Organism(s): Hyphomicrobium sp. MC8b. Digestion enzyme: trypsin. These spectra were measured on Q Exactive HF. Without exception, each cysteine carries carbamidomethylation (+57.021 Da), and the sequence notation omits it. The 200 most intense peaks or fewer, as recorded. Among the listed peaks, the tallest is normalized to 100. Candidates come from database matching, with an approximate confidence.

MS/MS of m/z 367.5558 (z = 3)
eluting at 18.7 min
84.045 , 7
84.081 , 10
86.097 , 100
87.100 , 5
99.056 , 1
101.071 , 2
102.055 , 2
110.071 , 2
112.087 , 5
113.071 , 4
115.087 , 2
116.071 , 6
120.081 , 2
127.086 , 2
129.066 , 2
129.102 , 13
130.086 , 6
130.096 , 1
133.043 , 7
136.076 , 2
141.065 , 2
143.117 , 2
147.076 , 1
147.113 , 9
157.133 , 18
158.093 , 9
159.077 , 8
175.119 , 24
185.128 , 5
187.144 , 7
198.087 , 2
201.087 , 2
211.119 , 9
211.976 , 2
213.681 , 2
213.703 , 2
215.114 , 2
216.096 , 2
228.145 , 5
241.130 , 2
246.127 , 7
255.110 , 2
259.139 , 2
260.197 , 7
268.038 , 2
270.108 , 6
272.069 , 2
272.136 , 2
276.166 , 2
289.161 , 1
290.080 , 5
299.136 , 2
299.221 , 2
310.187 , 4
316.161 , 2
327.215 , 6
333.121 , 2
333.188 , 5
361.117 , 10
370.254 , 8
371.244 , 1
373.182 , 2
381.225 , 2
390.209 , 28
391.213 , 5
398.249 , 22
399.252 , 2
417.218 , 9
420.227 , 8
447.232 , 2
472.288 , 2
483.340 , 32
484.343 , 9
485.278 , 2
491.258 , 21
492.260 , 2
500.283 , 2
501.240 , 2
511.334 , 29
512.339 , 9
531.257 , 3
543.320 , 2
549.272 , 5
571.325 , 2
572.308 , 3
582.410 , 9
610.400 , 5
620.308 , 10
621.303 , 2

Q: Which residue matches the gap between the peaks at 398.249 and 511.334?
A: The peaks are 113.085 apart, matching leucine or isoleucine (L/I) with residue mass 113.084.

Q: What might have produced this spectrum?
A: {"ARVALVTGGTR": "99%"}

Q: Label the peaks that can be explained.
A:
imm. L/I	86.097
imm. L/I 13C	87.100
imm. R-NH3	112.087
int TG-H2O	141.065
int AL-CO	157.133
y1-NH3	158.093
int TG	159.077
y1	175.119
int AL	185.128
int TGG-H2O	198.087
b2-NH3	211.119
int TGG	216.096
b2	228.145
y2-NH3	259.139
y2	276.166
a3	299.221
b3-NH3	310.187
y3-NH3	316.161
b3	327.215
y3	333.188
a4	370.254
y4-NH3	373.182
b4-NH3	381.225
y4	390.209
y4 13C	391.213
b4	398.249
b4 13C	399.252
a5	483.340
a5 13C	484.343
y5	491.258
y5 13C	492.260
b5	511.334
b5 13C	512.339
a6	582.410
b6	610.400

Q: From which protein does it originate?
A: 3-oxoacyl-[acyl-carrier-protein] reductase /acetoacetyl-CoA reductase (SAMN04488557_2761, A0A1I7NQ42, Hyphomicrobium facile), residues 2 to 12; number of other genes with the same peptide: 1.

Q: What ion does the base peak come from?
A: The ion imm. L/I accounts for m/z 86.097: the immonium ion of leucine or isoleucine.

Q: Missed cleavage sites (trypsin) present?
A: Yes: after R2 (1 in all).

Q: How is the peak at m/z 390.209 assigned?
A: You are looking at y4 at m/z 390.209, which corresponds to the last 4 residues (GGTR), charge 1+.